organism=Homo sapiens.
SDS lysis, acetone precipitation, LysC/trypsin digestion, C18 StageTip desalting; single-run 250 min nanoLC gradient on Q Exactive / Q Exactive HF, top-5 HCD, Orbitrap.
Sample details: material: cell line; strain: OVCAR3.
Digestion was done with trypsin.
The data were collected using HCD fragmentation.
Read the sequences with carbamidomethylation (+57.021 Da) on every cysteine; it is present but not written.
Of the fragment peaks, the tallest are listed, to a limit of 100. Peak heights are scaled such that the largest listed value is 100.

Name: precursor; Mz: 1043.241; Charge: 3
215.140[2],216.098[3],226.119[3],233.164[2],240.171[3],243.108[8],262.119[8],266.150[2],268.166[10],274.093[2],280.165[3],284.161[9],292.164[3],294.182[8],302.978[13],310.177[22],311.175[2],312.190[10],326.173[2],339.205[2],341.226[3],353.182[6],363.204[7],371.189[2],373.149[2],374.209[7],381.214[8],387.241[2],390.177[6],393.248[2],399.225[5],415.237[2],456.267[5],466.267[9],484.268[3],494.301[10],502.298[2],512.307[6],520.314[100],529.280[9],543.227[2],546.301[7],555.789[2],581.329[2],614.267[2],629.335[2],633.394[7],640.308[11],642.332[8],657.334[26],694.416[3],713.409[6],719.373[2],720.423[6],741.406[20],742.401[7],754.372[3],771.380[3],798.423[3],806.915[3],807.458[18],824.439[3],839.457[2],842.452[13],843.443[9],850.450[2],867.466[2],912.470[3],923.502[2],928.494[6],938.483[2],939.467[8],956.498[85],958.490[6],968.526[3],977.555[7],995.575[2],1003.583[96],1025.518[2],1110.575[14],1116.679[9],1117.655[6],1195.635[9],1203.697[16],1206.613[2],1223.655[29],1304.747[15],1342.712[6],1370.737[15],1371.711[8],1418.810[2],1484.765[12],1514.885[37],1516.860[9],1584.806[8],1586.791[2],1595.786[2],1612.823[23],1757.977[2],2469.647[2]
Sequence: ALRDWVTNPGLFNQPLTSLPVSSIPIYK picked at isotope +1
Estimated probability: 90%
Modified residues: none; Chemical formula: C146H228N36O40; Matched intensity: 77%; From protein: NGFI-A-binding protein 1 (NAB1, Q13506); Protein positions: 71-98; Taxon: Homo sapiens; Order taken from the database: A1-R3, D4-W5, P9-G10, P15-L16, P20-V21, P25-I26, Y27-K28
Annotation: 215.14 internal LT; 216.10 internal TN; 226.12 internal QP; 243.11 internal NQ; 262.12 internal FN; 266.15 internal PVS-H2O; 268.17 internal PGL; 284.16 internal PVS; 292.16 y2-H2O; 294.18 internal PLT-H2O; 310.18 y2; 312.19 internal PLT; 339.21 internal QPL; 341.23 b3; 374.21 internal PIY; 390.18 internal FNQ; 399.23 internal PLTS; 415.24 internal PGLF; 502.30 y9(2+); 512.31 internal PLTSL; 520.31 y4; 529.28 internal PGLFN; 555.79 b10(2+); 581.33 internal PVSSIP; 633.39 y5; 642.33 b5; 657.33 internal PGLFNQ; 713.41 a6; 720.42 y6; 741.41 b6; 806.92 b14(2+); 807.46 y7; 824.44 b7-H2O; 842.45 b7; 928.49 a8; 938.48 b8-H2O; 939.47 b8-NH3; 956.50 b8; 1003.58 y9; 1110.58 b10; 1116.68 y10; 1195.64 b22-NH3(2+); 1203.70 y11; 1206.61 b11-NH3; 1223.66 b11; 1304.75 y12; 1370.74 b12; 1484.77 b13; 1514.89 y14; 1595.79 b14-NH3; 1612.82 b14